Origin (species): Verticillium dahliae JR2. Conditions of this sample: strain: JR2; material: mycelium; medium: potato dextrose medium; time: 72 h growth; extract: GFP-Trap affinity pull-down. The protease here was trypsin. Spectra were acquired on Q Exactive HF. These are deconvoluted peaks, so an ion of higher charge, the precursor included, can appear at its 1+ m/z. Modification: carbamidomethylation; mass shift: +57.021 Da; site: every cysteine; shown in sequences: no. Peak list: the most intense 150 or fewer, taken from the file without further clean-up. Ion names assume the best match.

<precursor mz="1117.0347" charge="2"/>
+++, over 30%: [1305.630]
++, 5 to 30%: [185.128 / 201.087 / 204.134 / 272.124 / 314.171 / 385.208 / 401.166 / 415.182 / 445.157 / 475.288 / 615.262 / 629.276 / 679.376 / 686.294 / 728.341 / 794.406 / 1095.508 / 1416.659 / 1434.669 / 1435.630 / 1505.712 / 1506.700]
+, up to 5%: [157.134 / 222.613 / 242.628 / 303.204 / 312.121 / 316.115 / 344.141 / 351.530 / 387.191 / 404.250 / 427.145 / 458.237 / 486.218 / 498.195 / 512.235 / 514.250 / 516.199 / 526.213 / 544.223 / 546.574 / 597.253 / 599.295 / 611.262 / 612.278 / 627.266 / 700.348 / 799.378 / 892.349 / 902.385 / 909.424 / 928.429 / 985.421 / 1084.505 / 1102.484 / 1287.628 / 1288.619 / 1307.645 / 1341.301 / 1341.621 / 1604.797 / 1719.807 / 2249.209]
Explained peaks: y2 +GK = 204.134, y3 +V = 303.204, y4 +T = 404.250, y5 +A = 475.288, y7 +GF = 679.376, y8 +D = 794.406, y9 +D = 909.424, y13 = 1305.630, y14 +E = 1434.669, y15 +A = 1505.712, y17 +DV = 1719.807, b2 +IA = 185.128, b3 +E = 314.171, b4 +A = 385.208, b5 +E = 514.250, b6 +D = 629.276, b7 +V = 728.341, b8 +A = 799.378, b9 +E = 928.429, y13-H2O = 1287.628, y14-H2O = 1416.659, b6-H2O = 611.262, a2 = 157.134, a7 = 700.348, int(AE) = 201.087, int(AEA) = 272.124, int(AED) = 316.115, int(AEAE) = 401.166, int(AEDV) = 415.182, int(EAED) = 445.157, int(PLGED) = 512.235, int(PLGEDD) = 627.266
Peptide call: IAEAEDVAEPLGEDDGFATVGK
Probability correct: 90%
Chemical formula: C96H149N23O38
Monoisotopic mass: 2232.0434 Da
Matched intensity: 71%
Bond coverage: 15 of 21
Protein: Eukaryotic translation initiation factor 3 subunit C (NIP1, A0A366PA69)
Residues: 225-246
Neutral mass: 2232.055 Da
Order not fixed by the main ion series: I1-A2, P10-E13, G16-F17, G21-K22